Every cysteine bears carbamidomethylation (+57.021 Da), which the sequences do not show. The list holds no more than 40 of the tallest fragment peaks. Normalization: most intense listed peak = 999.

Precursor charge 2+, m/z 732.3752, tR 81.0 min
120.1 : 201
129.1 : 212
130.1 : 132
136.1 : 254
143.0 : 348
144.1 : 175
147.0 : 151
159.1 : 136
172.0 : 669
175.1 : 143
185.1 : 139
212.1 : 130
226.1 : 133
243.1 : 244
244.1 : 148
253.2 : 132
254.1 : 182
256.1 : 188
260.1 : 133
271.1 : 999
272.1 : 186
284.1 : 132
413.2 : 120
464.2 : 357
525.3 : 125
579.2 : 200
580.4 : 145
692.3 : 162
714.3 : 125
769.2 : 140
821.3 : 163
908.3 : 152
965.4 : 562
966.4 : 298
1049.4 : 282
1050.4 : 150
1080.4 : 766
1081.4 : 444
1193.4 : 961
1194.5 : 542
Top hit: NGVLDGSELDGFLK
ID confidence: very strong
Formula: C64H102N16O23; Calculated mass: 1462.7304 Da; Precursor error: +3.7 ppm; Explained intensity: 67%; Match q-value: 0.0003; Protein: EF-hand domain-containing protein (A0A913XKH3); Residues: 124-137; Organism: Exaiptasia diaphana; Neutral mass: 1462.736 Da
Ion assignments:
120.1 immonium F
147.0 y1
172.0 b2
243.1 a3 or y2-NH3
253.2 b3-H2O
254.1 b3-NH3
260.1 y2
271.1 b3
464.2 y4
579.2 y5
692.3 y6
821.3 y7
908.3 y8
965.4 y9
966.4 y9 M+1
1080.4 y10
1081.4 y10 M+1
1193.4 y11
1194.5 y11 M+1

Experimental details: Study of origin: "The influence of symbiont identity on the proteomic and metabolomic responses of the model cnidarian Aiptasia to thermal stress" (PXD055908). organism=Exaiptasia diaphana. Experimental condition: material: host tissue fraction (symbionts removed). Protease: trypsin. MS/MS on Orbitrap Fusion Lumos, fragmentation by HCD. The fragment scans are low resolution (about ±0.5 m/z).